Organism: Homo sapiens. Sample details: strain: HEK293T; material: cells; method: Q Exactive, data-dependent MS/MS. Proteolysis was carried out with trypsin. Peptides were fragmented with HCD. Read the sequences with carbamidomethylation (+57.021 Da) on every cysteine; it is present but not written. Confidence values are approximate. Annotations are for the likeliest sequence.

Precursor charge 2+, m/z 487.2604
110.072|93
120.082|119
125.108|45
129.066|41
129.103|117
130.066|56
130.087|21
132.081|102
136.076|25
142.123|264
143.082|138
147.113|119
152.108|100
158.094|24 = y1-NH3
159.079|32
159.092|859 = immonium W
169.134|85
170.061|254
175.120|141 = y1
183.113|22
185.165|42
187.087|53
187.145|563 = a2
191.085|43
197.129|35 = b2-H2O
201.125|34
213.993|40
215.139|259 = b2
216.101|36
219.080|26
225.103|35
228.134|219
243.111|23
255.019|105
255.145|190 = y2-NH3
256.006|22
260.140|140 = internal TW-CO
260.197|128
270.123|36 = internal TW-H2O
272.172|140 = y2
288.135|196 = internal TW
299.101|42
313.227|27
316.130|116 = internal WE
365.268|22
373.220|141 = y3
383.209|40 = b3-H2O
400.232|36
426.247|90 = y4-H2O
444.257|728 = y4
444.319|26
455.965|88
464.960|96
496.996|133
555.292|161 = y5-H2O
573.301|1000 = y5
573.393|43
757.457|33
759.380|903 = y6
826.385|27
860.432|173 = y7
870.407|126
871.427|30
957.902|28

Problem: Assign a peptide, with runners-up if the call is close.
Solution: LTWEATPR
Conf.: very strong, 99%
Other possibilities: n/a

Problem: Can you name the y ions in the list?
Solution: y1, y2, y3, y4, y5, y6 and y7.